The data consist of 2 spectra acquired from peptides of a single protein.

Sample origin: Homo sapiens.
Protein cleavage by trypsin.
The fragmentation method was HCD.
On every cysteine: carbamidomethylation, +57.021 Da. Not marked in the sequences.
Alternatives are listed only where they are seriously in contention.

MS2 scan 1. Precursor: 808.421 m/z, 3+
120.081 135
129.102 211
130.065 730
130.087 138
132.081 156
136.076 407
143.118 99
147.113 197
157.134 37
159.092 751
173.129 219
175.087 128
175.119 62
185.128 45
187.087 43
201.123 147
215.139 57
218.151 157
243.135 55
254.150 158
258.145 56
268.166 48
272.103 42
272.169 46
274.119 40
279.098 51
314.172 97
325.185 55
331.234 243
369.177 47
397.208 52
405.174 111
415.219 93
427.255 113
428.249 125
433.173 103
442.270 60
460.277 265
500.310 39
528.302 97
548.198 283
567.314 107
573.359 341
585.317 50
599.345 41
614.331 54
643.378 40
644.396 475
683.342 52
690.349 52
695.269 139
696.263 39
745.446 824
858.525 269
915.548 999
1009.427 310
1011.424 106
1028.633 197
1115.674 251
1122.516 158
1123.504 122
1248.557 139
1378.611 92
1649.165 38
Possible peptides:
- [Gln->pyro-Glu]-QSAYDFKADIWSLGITAIELAK (almost certain)
Annotated peaks: {"F immonium": 120.081, "y1-H2O": 129.102, "y1-NH3": 130.087, "Y immonium": 136.076, "y1": 147.113, "internal AI-CO": 157.134, "W immonium": 159.092, "internal AI": 185.128, "y2-NH3": 201.123, "internal IT": 215.139, "y2": 218.151, "internal IE": 243.135, "internal SLG": 258.145, "internal WS": 274.119, "internal YD": 279.098, "internal AIE": 314.172, "y3": 331.234, "a4": 405.174, "internal TAIE": 415.219, "internal AIEL": 427.255, "internal KADI": 428.249, "b4": 433.173, "y4-H2O": 442.270, "y4": 460.277, "b5": 548.198, "y5": 573.359, "y6": 644.396, "b6": 695.269, "y7": 745.446, "y8": 858.525, "y9": 915.548, "b9": 1009.427, "y10": 1028.633, "y11": 1115.674, "b10": 1122.516, "b12-NH3": 1378.611}

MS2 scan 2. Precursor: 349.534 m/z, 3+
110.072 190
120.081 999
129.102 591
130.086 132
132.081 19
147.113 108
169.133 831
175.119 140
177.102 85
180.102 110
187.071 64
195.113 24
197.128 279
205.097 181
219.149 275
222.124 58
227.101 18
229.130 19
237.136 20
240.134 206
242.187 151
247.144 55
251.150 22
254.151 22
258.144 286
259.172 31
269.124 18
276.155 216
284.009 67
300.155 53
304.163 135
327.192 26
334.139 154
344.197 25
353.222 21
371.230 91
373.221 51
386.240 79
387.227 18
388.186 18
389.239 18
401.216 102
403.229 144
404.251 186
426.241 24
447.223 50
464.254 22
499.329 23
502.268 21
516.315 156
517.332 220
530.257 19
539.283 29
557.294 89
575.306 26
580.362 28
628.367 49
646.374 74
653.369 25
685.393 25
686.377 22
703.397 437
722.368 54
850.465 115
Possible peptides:
- PVFGELKEK (almost certain)
Annotated peaks: {"F immonium": 120.081, "y1-H2O": 129.102, "y1-NH3": 130.086, "y1": 147.113, "a2": 169.133, "internal FG-CO": 177.102, "internal GE": 187.071, "b2": 197.128, "internal FG": 205.097, "internal VF-CO": 219.149, "internal LK": 242.187, "internal VF": 247.144, "y2-H2O": 258.144, "y4²⁺": 259.172, "y2": 276.155, "internal GEL": 300.155, "internal VFG": 304.163, "internal FGE": 334.139, "b3": 344.197, "internal ELK": 371.230, "a4": 373.221, "y3-H2O": 386.240, "y3-NH3": 387.227, "b4": 401.216, "y3": 404.251, "internal FGEL": 447.223, "y4-H2O": 499.329, "a5": 502.268, "y4": 517.332, "b5": 530.257, "y5-H2O": 628.367, "y5": 646.374, "y6-H2O": 685.393, "y6-NH3": 686.377, "y6": 703.397, "y7": 850.465}

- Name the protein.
  Serine/threonine-protein kinase 25 (STK25, O00506).

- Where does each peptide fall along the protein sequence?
  QSAYDFKADIWSLGITAIELAK (189-210), PVFGELKEK (364-372).

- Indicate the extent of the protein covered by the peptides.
  The protein has 426 residues and they cover 31 of them (7%).